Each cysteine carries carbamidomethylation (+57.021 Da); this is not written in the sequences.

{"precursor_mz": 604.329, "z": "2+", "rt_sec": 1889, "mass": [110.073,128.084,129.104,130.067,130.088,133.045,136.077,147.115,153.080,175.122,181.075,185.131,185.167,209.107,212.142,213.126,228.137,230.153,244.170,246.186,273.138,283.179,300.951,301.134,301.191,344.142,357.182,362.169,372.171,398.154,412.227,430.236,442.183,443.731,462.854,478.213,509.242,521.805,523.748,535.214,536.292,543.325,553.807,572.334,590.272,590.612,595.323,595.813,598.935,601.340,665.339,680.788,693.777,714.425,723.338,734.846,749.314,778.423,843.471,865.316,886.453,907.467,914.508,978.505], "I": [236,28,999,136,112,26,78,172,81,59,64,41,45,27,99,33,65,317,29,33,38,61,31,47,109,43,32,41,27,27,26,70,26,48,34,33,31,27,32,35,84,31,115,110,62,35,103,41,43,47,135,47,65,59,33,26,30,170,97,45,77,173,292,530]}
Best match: TKAELETM(ox)IR - confident
Theoretical neutral mass: 1206.6278 Da
Bonds covered: 7 of 9
Source protein: Mannose-6-phosphate isomerase (manA, A0AAW9JL77)
Residues: 135-144
Protein's organism: Carnobacterium maltaromaticum
Precursor neutral mass: 1206.643 Da
Order not fixed by the main ion series: T7-I9
Fragment assignments:
y1: 175.122
b2-H2O: 212.142
b2-NH3: 213.126
b2: 230.153
b3-H2O: 283.179
b3: 301.191
b4-H2O: 412.227
b4: 430.236
y9-CH4SO++: 521.805
y4: 536.292
b5: 543.325
y9++: 553.807
p-CH4SO++: 572.334
p-H2O++: 595.323
p-NH3++: 595.813
y5-CH4SO: 601.340
y5: 665.339
y6-CH4SO: 714.425
y6: 778.423
y7-CH4SO: 843.471
y7: 907.467
y8-CH4SO: 914.508
y8: 978.505

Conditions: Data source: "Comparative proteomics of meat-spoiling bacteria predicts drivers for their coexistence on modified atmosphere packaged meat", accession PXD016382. Five meat-spoiling bacteria (Brochothrix thermosphacta and four lactic acid bacteria of the genera Carnobacterium and Leuconostoc) were grown in a meat simulation medium under constant aeration with air, 100% N2, 30% CO2/70% O2 or 30% CO2/70% N2. The study asks how oxygen and carbon dioxide reshape each species' proteome, using label-free quantitative proteomics of exponential-phase cells from triplicate cultures. Experimental condition: material: bacterial cells; medium: meat simulation medium; time: exponential growth phase. The peptides result from digestion with trypsin. MS instrument: Q Exactive HF-X | fragmentation: HCD.